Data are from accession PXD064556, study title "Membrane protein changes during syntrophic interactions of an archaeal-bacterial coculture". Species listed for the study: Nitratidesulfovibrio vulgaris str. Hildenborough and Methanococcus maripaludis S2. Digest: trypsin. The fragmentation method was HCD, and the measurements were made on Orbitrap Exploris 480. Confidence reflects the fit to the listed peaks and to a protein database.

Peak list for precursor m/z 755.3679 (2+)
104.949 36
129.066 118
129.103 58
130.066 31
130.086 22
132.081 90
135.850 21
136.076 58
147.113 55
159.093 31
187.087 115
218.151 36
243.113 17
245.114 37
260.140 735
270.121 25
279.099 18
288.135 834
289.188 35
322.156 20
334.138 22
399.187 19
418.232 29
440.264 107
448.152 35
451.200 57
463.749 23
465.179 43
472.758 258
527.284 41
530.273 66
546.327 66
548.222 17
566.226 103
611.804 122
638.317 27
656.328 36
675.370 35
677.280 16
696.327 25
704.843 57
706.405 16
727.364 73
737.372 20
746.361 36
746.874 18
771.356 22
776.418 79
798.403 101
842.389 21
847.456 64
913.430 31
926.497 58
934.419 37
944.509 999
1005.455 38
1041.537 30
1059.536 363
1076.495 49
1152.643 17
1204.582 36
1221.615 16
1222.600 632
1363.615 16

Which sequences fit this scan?
TWYDPATEKEAAK [very high, 99%]

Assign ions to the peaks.
ion	m/z
y1	147.113
y2	218.151
y3	289.188
y4	418.232
y5	546.327
y6	675.370
y7	776.418
y8	847.456
y9	944.509
y9^2	472.758
y10	1059.536
y10^2	530.273
y11	1222.600
y11^2	611.804
y12^2	704.843
b2	288.135
b3	451.200
b4	566.226
b12	1363.615
y1-H2O	129.103
y1-NH3	130.086
y9-H2O	926.497
y9-H2O^2	463.749
y11-H2O	1204.582
y12-NH3^2	696.327
b4-H2O	548.222
a2	260.140
p-H2O^2	746.361
internal YD	279.099
internal PATE	399.187
internal WYD	465.179
internal PATEK	527.284
internal PATEKE	656.328
immonium Y	136.076
immonium W	159.093